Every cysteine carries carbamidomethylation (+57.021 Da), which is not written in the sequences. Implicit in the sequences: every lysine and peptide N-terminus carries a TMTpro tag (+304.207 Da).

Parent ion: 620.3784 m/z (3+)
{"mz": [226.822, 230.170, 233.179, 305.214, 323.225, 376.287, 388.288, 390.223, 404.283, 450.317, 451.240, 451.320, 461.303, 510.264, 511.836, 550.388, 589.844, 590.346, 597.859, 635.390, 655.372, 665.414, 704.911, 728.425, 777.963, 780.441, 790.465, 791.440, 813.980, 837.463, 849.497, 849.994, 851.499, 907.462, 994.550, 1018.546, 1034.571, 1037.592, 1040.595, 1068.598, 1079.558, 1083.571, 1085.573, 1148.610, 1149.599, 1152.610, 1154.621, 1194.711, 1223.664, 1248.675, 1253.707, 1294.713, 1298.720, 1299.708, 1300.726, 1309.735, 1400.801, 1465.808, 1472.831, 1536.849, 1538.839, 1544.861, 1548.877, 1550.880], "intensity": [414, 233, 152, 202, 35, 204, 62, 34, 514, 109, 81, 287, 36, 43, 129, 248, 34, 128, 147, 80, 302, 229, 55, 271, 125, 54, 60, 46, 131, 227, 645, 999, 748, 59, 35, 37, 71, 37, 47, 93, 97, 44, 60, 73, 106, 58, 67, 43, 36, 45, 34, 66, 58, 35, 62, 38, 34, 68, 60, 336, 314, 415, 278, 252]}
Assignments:
451.320: y1
550.388: y2
665.414: y3
780.441: y4
837.463: y5
635.390: y6++
728.425: y7++
404.283: b1
511.836: b3++
1194.711: b5
597.859: b5++
1309.735: b6
655.372: b6++
704.911: b7++
376.287: a1
791.440: internal-WKGD
305.214: whole tag
Interpretation: VWKGDDVK
Estimated probability: 0.99
Explained intensity: 30% | Bond coverage: 7 of 7 | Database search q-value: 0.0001 | Order taken from the database: none

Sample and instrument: The proteins had been digested by trypsin. Instrument | Orbitrap Fusion Lumos.